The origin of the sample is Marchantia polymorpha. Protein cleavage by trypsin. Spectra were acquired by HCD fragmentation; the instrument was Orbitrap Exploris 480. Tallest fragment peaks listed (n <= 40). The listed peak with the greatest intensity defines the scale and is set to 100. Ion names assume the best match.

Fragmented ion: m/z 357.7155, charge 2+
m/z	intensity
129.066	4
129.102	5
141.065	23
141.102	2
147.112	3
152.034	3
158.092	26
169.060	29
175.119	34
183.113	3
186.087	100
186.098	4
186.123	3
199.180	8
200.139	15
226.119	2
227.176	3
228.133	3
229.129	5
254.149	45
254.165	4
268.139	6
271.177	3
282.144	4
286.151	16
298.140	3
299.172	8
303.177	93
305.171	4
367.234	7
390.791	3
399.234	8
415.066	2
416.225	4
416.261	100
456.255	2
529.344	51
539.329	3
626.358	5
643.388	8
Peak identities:
- y1, 175.119
- y2, 303.177
- y3, 416.261
- y4, 529.344
- y6, 643.388
- b2, 129.066
- b3, 186.087
- b4, 299.172
- y2-NH3, 286.151
- y3-NH3, 399.234
- y6-NH3, 626.358
- a3, 158.092
- a4, 271.177
- LL-CO internal, 199.180
- LL internal, 227.176
- GGL internal, 228.133
Peptide matches: {"AGGLLQR": "confident"}
PTMs: none
Monoisotopic mass: 713.4184 Da
Precursor mass error: -2.8 ppm
Share of listed intensity explained: 72%
Cleavages seen: 6 of 6
From protein: Uncharacterized protein (AXG93_436s1100, A0A176VD90)
Order not fixed by the main ion series: none